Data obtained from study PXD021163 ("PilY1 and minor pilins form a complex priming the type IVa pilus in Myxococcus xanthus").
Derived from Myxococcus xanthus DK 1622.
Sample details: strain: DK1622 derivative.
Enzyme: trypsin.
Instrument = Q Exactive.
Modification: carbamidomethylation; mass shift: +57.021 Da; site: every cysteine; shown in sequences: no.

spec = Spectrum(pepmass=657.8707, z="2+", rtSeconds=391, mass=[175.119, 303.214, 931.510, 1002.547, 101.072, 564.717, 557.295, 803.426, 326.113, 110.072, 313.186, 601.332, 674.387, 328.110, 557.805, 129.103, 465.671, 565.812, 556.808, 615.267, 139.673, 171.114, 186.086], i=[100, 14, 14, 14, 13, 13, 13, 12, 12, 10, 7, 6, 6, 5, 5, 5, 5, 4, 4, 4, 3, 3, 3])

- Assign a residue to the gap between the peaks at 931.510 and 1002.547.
  A difference of 71.037 is observed; it matches alanine (A), residue mass 71.037.

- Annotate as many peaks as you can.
  Imm-Q (101.072), y1 (175.119), y2 (303.214), b3 (313.186), y9-H2O++ (556.808), y9-NH3++ (557.295), y9++ (565.812), y10++ (601.332), y5 (674.387), y6 (803.426), y7 (931.510), y8 (1002.547)

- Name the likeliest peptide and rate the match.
  LAQAKEELEKR
Probability: 0.99
Close rivals: none in contention

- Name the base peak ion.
  Assignment for m/z 175.119: y1, i.e. the last residue (R), charge 1+.

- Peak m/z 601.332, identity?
  Peak m/z 601.332 -> y10++: the last 10 residues (AQAKEELEKR), charge 2+.

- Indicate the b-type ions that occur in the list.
  b3.

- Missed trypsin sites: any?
  No cut occurred after K5 and K10, so the count is 2.